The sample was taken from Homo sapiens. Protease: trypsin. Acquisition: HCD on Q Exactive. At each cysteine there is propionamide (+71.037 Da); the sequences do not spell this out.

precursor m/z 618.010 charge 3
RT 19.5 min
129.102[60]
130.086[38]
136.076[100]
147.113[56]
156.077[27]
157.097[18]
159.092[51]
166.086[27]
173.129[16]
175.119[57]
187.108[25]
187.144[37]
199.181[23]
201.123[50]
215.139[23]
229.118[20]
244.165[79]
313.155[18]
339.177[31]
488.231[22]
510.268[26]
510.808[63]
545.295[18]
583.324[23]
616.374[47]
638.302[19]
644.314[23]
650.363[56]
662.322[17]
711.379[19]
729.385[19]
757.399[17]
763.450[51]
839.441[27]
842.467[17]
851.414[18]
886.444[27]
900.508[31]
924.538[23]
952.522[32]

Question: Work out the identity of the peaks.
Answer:
- y1 +R, 175.119
- y5, 650.363
- y6 +I, 763.450
- y7 +H, 900.508
- b2 +TL, 215.139
- b5 +RPD, 583.324
- b6 +Q, 711.379
- b7 +Q, 839.441
- b8 +L, 952.522
- b9^2+ +H, 545.295
- a2, 187.144

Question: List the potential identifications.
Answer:
  TLRPDQQLHIFNTLR: high

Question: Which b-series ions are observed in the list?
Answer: b2, b5, b6, b7, b8 and b9.

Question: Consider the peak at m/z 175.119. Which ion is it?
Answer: That's y1 at m/z 175.119, in other words the last residue (R), charge 1+.